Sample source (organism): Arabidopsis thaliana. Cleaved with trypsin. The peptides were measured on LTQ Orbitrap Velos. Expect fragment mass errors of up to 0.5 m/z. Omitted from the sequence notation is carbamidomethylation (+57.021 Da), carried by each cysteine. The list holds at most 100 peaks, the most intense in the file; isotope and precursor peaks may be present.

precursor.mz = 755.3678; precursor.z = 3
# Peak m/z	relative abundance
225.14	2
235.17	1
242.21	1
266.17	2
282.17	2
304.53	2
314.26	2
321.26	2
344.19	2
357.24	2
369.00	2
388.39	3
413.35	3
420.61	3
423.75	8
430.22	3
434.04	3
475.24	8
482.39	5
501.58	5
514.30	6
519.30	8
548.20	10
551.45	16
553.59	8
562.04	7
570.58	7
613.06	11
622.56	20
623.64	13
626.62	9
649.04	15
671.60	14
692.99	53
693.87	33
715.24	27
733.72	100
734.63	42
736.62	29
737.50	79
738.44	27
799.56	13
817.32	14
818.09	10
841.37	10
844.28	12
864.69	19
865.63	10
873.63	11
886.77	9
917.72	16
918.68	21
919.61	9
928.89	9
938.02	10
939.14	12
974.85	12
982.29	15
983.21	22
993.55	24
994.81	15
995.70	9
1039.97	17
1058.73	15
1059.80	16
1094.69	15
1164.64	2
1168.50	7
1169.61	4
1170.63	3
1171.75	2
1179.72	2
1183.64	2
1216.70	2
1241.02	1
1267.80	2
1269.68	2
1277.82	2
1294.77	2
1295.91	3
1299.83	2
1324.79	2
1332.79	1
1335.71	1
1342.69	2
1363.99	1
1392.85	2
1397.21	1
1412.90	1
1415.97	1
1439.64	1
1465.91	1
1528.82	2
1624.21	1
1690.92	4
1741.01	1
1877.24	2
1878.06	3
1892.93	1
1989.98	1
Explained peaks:
993.55,y8
983.21,y16++
918.68,y15++
622.56,y5
864.69,y7
1039.97,y17++
1059.80,b18++
551.45,y4
1094.69,y9
817.32,b7
799.56,b7-H2O
939.14,b16++
613.06,y15+++
548.20,y9++
865.63,y7 iso1
388.39,y3
1294.77,y11
1989.98,b17
Top hit: ADLEM[Oxidation]QIESLTEELAYLKK + an aluminium ion in place of three protons (+23.958 Da) (site open) (0.90)
Observed mass: 2263.082 Da